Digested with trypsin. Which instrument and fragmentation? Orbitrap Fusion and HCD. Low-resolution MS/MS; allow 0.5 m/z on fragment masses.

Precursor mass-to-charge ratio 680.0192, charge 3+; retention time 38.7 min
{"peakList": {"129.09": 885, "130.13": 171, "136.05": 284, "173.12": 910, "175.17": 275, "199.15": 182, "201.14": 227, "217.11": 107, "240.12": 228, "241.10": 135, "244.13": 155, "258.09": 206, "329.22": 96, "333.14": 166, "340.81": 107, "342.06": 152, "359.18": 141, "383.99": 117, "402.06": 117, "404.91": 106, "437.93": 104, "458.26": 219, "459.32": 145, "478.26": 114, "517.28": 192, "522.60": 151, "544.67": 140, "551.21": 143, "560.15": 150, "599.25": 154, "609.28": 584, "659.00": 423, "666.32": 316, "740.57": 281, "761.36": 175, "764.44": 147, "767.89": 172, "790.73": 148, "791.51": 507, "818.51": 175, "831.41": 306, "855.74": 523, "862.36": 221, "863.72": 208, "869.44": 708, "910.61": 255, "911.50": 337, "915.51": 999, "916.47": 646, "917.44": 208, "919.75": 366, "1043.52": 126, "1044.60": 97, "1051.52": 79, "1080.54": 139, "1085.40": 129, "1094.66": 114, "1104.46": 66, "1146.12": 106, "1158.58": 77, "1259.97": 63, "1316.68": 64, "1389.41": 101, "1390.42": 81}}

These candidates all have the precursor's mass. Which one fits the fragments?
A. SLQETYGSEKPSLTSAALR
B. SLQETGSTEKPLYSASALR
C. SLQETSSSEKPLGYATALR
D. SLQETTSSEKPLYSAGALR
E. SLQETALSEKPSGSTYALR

A (SLQETYGSEKPSLTSAALR).

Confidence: 0.99
Peak annotations: 136.05 Y immonium | 173.12 a2+ | 175.17 y1+ | 201.14 b2+ | 329.22 b3+ | 359.18 y3+ | 458.26 b4+ or y9++ | 517.28 y5+ | 522.60 y10++ | 659.00 y13++ | 740.57 y14++ | 761.36 b14++ or b7-H2O+ | 818.51 y8+ | 831.41 b16-H2O++ | 855.74 y16++ | 910.61 y17-H2O++ | 915.51 y9+ | 916.47 y9+ M+1 | 919.75 y17++ | 1043.52 y10+ | 1044.60 y10+ M+1 | 1316.68 y13+